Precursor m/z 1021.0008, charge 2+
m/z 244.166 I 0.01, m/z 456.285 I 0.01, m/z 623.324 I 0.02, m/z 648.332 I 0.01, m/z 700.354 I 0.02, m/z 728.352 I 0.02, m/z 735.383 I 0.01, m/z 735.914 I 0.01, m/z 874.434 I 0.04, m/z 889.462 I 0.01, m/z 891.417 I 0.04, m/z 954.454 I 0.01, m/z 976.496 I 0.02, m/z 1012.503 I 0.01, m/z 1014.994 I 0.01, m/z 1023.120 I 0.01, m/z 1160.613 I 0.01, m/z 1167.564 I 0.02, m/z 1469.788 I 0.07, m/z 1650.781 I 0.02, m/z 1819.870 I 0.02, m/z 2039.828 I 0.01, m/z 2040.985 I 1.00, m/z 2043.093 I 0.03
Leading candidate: VLGFC[Propionamide]HYYLPEEQFPK (0.90)
Formula: C98H137N21O25S | Calculated mass: 2039.9815 Da | Error: +2.7 ppm | Share of listed intensity explained: 82% | Bonds covered: 6 of 15 | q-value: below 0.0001 | Source protein: Sodium/potassium-transporting ATPase subunit alpha-3 (ATP1A3, P13637) | Organism: Homo sapiens | Measured neutral mass: 2039.987 Da | Residues whose order the peaks leave open: V1-H6, Y8-L9, P10-E11, E12-Q13, P15-K16
Annotation:
m/z 244.166 I 0.01 id y2, m/z 456.285 I 0.01 id none, m/z 623.324 I 0.02 id none, m/z 648.332 I 0.01 id y5, m/z 700.354 I 0.02 id a6, m/z 728.352 I 0.02 id b6, m/z 735.383 I 0.01 id none, m/z 735.914 I 0.01 id none, m/z 874.434 I 0.04 id y7, m/z 889.462 I 0.01 id none, m/z 891.417 I 0.04 id b7, m/z 954.454 I 0.01 id none, m/z 976.496 I 0.02 id none, m/z 1012.503 I 0.01 id precursor-NH3²⁺, m/z 1014.994 I 0.01 id none, m/z 1023.120 I 0.01 id none, m/z 1160.613 I 0.01 id none, m/z 1167.564 I 0.02 id b9, m/z 1469.788 I 0.07 id none, m/z 1650.781 I 0.02 id b13, m/z 1819.870 I 0.02 id none, m/z 2039.828 I 0.01 id none, m/z 2040.985 I 1.00 id precursor, m/z 2043.093 I 0.03 id none

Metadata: Material from Homo sapiens was analysed. Recorded for this sample: material: cerebral cortex; clinical group: chronic traumatic encephalopathy; extract: sarkosyl-insoluble fraction. Protease: trypsin. Measurements were performed with timsTOF Pro as the instrument.